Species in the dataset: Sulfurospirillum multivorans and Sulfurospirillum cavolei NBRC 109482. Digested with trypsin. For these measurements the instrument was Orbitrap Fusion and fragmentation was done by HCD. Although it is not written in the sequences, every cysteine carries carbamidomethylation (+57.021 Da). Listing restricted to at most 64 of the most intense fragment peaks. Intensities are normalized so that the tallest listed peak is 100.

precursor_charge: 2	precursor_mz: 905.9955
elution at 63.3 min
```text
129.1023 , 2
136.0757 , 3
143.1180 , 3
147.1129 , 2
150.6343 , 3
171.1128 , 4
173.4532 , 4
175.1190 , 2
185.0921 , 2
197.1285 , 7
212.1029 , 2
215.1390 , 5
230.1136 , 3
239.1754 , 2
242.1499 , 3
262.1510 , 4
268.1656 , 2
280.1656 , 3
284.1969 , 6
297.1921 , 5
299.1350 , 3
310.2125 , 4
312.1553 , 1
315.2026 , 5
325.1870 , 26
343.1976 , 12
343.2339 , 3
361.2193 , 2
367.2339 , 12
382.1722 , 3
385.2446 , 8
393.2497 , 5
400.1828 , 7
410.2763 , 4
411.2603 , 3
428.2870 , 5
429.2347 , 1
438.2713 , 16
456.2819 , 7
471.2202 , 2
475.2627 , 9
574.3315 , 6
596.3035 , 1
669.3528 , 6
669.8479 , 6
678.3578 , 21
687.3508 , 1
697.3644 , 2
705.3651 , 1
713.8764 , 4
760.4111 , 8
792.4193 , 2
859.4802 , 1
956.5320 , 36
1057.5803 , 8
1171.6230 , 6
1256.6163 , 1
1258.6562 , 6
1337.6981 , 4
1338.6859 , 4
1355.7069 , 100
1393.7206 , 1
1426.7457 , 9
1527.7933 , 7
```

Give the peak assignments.
  143.1180 a2
  171.1128 b2
  175.1190 y1
  185.0921 PS internal
  197.1285 PV internal
  215.1390 IT internal
  262.1510 y2
  284.1969 b3
  299.1350 PSN internal
  361.2193 y3
  367.2339 b4-H2O
  385.2446 b4
  400.1828 PSNT internal
  428.2870 a5
  438.2713 b5-H2O
  456.2819 b5
  475.2627 y4
  574.3315 y5
  596.3035 PSNTPV internal
  669.3528 y12-H2O++
  669.8479 y12-NH3++
  678.3578 y12++
  705.3651 y13-NH3++
  713.8764 y13++
  760.4111 y6
  859.4802 y7
  956.5320 y8
  1057.5803 y9
  1171.6230 y10
  1258.6562 y11
  1337.6981 y12-H2O
  1338.6859 y12-NH3
  1355.7069 y12
  1426.7457 y13
  1527.7933 y14

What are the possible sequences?
GLITAPSNTPVWVNVSR
Probability correct: 0.99

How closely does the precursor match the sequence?
The theoretical m/z is 905.9941, which gives an error of +1.5 ppm.

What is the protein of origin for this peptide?
2-oxoglutarate:acceptor oxidoreductase (oorD, A0A2D3WE02, Sulfurospirillum cavolei), residues 2 to 18; number of other genes with the same peptide: 1.

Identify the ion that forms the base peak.
m/z 1355.7069 is labelled y12, which refers to the last 12 residues (PSNTPVWVNVSR), charge 1+.

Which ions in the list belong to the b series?
b2, b3, b4 and b5.